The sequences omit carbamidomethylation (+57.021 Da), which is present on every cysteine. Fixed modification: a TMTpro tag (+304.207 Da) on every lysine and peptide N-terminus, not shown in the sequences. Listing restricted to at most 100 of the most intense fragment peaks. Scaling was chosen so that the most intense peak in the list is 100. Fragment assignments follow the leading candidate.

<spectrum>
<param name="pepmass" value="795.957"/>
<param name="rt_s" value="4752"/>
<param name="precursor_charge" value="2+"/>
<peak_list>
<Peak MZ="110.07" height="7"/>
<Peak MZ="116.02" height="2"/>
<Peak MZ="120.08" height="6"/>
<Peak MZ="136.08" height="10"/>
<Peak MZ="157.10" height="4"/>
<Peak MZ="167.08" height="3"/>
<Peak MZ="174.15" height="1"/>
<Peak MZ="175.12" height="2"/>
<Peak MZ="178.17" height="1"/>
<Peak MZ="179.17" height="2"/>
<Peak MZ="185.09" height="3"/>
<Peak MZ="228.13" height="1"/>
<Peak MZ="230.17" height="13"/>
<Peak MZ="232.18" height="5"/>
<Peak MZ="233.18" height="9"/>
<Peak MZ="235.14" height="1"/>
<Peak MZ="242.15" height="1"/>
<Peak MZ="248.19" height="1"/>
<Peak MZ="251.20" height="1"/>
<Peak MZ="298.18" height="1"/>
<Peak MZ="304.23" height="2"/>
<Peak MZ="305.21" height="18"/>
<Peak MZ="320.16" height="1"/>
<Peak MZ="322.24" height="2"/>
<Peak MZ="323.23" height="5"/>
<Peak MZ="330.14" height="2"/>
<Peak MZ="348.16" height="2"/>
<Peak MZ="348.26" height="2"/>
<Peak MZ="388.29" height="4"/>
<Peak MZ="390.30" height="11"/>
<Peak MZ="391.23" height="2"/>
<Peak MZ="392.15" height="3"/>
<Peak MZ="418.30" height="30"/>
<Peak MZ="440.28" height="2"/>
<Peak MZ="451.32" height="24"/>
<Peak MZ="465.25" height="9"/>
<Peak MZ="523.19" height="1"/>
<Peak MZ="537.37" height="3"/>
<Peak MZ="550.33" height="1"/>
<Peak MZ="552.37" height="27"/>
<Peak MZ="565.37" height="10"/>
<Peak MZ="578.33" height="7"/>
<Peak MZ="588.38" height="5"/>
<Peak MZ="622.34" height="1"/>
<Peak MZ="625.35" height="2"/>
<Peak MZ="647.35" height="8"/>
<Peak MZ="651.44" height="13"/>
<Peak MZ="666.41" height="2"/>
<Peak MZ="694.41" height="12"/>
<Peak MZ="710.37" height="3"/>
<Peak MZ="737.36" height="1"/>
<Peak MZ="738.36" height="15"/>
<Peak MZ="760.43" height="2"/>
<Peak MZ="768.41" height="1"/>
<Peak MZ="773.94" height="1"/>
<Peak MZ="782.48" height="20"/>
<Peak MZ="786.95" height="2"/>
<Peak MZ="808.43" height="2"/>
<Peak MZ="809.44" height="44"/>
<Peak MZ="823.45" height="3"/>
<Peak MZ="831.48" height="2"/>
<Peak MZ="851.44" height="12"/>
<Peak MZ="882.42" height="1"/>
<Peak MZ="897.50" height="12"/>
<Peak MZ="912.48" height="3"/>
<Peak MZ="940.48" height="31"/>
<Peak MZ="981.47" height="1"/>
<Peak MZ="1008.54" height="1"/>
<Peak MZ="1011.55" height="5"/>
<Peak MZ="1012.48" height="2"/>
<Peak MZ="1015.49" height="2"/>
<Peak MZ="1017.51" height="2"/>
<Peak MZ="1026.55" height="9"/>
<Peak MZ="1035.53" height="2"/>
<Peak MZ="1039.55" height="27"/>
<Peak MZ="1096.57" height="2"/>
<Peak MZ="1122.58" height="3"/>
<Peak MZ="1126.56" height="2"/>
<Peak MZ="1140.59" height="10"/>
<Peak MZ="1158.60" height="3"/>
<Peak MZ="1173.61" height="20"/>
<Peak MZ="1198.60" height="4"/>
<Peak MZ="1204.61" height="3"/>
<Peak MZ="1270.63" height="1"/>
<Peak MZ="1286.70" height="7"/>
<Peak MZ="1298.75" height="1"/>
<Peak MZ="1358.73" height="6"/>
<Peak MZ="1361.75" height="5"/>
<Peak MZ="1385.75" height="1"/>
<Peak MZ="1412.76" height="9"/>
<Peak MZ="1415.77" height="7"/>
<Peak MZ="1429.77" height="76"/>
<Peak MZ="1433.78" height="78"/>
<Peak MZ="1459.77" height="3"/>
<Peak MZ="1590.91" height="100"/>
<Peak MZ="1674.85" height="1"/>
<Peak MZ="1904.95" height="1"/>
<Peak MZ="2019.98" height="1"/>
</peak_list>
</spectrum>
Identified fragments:
451.32	y1 +K
552.37	y2 +T
651.44	y3 +V
782.48	y4 +M
897.50	y5 +D
1026.55	y6 +E
1173.61	y7 +F
418.30	b1 +L
565.37	b2 +F
694.41	b3 +E
809.44	b4 +D
940.48	b5 +M
1039.55	b6 +V
1140.59	b7 +T
1008.54	y6-H2O
1122.58	b7-H2O
390.30	a1
537.37	a2
666.41	a3
912.48	a5
1011.55	a6
786.95	parent-H2O²⁺
1590.91	parent
392.15	int. FED
523.19	int. FEDM
120.08	imm(F)
305.21	intact tag
Assignment: LFEDMVTK
Certainty: 99%
Formula: C60[13C]14H121N11[15N]4O20S
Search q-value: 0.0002
Measured neutral mass: 1589.899 Da
Order not fixed by the main ion series: none

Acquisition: Sample: Rattus norvegicus. The proteins had been digested by trypsin. Instrument: Q Exactive HF.